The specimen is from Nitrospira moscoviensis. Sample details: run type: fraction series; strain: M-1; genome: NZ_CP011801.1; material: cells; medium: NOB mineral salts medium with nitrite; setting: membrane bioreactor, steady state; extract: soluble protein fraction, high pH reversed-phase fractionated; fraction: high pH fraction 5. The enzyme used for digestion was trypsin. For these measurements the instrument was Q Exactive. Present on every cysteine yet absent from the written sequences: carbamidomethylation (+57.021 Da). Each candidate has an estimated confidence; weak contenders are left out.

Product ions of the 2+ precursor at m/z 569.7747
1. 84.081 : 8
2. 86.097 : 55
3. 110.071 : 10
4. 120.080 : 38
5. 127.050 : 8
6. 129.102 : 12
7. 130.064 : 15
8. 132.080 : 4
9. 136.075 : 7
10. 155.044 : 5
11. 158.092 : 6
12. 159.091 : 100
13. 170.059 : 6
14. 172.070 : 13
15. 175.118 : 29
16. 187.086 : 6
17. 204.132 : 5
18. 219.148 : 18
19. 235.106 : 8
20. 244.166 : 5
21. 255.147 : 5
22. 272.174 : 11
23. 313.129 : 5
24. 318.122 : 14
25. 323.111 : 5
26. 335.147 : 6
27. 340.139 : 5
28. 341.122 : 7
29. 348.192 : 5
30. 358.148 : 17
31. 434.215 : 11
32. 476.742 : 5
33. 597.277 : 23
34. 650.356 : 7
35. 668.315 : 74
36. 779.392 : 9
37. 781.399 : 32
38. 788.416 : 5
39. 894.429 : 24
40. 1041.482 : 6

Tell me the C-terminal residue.
Arginine, i.e. R.

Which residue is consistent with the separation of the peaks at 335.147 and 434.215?
The distance between the peaks is 99.068, which fits the residue mass of valine (V), 99.068.

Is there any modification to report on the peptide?
No reportable modification.

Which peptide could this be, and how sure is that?
GNWIAYVCR [0.99]

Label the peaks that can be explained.
159.09 is imm W | 668.32 is y5 | 86.10 is imm L/I | 781.40 is y6 | 175.12 is y1 | 597.28 is y4 | 358.15 is b3 | 318.12 is y2-NH3 | 172.07 is b2 | 434.22 is y3 | 235.11 is int. AY | 136.08 is imm Y | 341.12 is b3-NH3 | 335.15 is y2 | 158.09 is y1-NH3 | 348.19 is int. IAY | 340.14 is b3-H2O | 155.04 is b2-NH3

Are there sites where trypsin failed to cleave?
No.

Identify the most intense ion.
The ion imm W accounts for m/z 159.091: the immonium ion of tryptophan.

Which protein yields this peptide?
Protein TolB (tolB, A0A0K2GGW8), residues 353 to 361.